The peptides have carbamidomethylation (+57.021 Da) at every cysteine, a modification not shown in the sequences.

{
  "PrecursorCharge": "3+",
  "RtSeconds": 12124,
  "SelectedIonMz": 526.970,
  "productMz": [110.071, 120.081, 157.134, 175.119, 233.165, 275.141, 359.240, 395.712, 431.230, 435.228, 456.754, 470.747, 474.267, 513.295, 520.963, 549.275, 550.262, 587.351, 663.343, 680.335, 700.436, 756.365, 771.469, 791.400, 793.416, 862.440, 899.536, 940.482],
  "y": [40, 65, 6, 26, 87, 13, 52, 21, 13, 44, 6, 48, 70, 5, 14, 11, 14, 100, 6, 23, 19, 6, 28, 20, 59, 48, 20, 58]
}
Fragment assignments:
175.119	y1+ +R
359.240	y3+ +AL
474.267	y4+ +D
587.351	y5+ +I
700.436	y6+ +I
771.469	y7+ +A
899.536	y8+ +Q
549.275	b5-H2O+
550.262	b5-NH3+
275.141	b5-H2O++
663.343	b6-NH3+
791.400	b7-NH3+
395.712	b7-H2O++
862.440	b8-NH3+
431.230	b8-H2O++
520.963	precursor-H2O+++
110.071	Imm-H
Candidate sequences:
1) QSTLHIQAIIDALR	0.99
Theoretical neutral mass: 1577.8889 Da | Matched intensity: 56% | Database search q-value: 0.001 | Source protein: Aerotaxis receptor (PP_2257, Q88KN3) | Species: Pseudomonas putida | Neutral mass: 1577.888 Da | Order taken from the database: Q1-I6, A12-L13

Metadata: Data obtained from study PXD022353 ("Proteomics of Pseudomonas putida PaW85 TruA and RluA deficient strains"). The sample was taken from Pseudomonas putida KT2440. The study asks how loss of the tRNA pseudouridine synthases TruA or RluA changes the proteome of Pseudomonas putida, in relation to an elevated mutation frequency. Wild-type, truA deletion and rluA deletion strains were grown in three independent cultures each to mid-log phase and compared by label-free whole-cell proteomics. The sample: strain: PaW85 (KT2440 isogenic); material: whole cells; genotype: truA deletion; medium: M9 glucose + casamino acids; time: mid-log phase. Peptides were produced with trypsin as the protease. Mass spectrometer: LTQ Orbitrap XL.